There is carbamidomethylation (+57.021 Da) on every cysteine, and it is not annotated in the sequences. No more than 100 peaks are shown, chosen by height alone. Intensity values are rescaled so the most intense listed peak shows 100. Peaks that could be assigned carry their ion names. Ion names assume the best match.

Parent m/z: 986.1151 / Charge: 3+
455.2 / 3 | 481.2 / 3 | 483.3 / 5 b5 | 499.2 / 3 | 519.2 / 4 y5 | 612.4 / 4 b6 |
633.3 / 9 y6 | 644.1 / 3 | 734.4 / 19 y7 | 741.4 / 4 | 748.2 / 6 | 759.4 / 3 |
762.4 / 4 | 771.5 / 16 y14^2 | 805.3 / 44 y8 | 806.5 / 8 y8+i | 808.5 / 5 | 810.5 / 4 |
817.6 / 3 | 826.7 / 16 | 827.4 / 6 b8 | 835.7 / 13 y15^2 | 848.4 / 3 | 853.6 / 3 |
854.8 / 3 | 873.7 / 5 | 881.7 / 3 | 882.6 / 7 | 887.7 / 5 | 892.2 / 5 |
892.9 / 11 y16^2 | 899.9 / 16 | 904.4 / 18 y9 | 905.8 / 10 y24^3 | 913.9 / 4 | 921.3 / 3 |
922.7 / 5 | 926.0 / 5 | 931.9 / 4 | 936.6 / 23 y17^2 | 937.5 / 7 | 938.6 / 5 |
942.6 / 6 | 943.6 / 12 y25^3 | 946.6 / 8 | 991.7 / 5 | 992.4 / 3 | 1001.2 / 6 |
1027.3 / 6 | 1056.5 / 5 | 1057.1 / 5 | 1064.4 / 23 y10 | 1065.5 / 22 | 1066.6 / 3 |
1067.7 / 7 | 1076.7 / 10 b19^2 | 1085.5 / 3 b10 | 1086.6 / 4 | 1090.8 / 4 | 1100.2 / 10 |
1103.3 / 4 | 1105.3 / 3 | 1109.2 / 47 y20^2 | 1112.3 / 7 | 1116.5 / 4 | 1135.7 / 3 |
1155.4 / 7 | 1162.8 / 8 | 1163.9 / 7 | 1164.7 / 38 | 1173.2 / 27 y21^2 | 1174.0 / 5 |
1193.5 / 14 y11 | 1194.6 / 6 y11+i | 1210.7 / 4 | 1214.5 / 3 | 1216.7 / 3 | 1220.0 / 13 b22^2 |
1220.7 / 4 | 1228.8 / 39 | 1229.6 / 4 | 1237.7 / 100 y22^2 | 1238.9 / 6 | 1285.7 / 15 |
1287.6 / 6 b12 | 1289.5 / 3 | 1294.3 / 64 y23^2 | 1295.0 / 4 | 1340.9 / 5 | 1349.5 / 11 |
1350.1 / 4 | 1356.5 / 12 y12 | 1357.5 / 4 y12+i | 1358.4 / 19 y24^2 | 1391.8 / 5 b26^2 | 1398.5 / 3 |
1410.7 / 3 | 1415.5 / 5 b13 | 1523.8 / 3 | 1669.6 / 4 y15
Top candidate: GALQIEQSEESDQGKYECVATNS(+27.99)AGTR
How sure: 60%
Other possibilities: GALQIEQSEESDQGKYECVATNSAGT(+27.99)R (confidence 25%)
The peaks do not settle the modification site.
Measured neutral mass: 2955.323 Da

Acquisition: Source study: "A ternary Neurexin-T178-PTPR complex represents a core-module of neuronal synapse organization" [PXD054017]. Species listed for the study: Mus musculus and Rattus norvegicus. Recorded for this sample: material: brain membrane fraction; treatment: affinity purification with anti-NRX1-3; method: Orbitrap Elite, CID top10. The peptides result from digestion with trypsin. The technique used to fragment the peptides was CID. Fragments were measured at unit resolution, so match them within 0.5 m/z.